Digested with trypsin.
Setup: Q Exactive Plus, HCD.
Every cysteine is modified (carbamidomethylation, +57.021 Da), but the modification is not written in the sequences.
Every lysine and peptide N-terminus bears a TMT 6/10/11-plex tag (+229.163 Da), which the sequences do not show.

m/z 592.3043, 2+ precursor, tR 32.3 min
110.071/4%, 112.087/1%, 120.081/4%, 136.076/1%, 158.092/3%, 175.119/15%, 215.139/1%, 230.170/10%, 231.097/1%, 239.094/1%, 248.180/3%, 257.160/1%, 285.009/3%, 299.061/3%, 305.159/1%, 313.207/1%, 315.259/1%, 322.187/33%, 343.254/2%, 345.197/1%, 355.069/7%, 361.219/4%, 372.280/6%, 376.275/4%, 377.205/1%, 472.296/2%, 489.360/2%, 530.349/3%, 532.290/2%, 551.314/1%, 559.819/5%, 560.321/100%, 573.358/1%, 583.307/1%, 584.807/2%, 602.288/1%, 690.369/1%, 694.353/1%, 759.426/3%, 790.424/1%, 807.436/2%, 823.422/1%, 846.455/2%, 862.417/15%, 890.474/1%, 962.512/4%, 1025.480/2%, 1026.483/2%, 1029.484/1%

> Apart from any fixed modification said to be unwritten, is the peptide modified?
No.

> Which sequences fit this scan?
LESMGDFR - 0.99

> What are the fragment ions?
mz,ion
175.119,y1
322.187,y2
343.254,b1
472.296,b2
690.369,b4
862.417,b6
158.092,y1-NH3
305.159,y2-NH3
315.259,a1
112.087,imm R-NH3
120.081,imm F
230.170,intact tag

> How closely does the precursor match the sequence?
A theoretical m/z of 592.3026 puts the error at +2.9 ppm.